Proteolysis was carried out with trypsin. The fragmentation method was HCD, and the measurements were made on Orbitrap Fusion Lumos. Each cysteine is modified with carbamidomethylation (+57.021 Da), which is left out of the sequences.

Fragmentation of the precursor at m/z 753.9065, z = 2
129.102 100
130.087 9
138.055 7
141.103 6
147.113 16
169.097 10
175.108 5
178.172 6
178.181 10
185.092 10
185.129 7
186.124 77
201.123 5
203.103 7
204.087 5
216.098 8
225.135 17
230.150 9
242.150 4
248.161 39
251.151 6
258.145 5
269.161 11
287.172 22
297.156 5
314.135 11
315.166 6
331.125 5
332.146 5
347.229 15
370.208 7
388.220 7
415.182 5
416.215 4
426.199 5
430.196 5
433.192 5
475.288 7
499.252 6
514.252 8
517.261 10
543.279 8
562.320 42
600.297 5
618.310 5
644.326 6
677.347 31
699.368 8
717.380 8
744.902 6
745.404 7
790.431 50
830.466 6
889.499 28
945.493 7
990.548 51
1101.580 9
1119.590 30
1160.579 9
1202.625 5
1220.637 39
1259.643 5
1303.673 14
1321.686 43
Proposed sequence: GKTTETVLDSQVTK
Probability correct: 0.99
Modifications: none | Molecular formula: C63H111N17O25 | Monoisotopic mass: 1505.7937 Da | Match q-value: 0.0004 | Observed mass: 1505.798 Da | Stretches of unproven order: G1-K2
Annotation:
mz,ion
147.11,y1
248.16,y2
347.23,y3
475.29,y4
562.32,y5
677.35,y6
790.43,y7
889.50,y8
990.55,y9
1119.59,y10
1220.64,y11
1321.69,y12
186.12,b2
287.17,b3
388.22,b4
517.26,b5
618.31,b6
717.38,b7
830.47,b8
945.49,b9
1160.58,b11
1259.64,b12
129.10,y1-18
130.09,y1-17
230.15,y2-18
1101.58,y10-18
1202.63,y11-18
1303.67,y12-18
169.10,b2-17
269.16,b3-18
370.21,b4-18
499.25,b5-18
600.30,b6-18
699.37,b7-18
744.90,precursor-18(2+)
175.11,int. TT-28
185.09,int. TT-18
201.12,int. TV
203.10,int. TT
216.10,int. SQ
297.16,int. SQV-18
314.14,int. TTE-18
315.17,int. SQV
331.13,int. DSQ
332.15,int. TTE
416.22,int. SQVT
430.20,int. DSQV
433.19,int. TTET
745.40,precursor-18(2+) iso1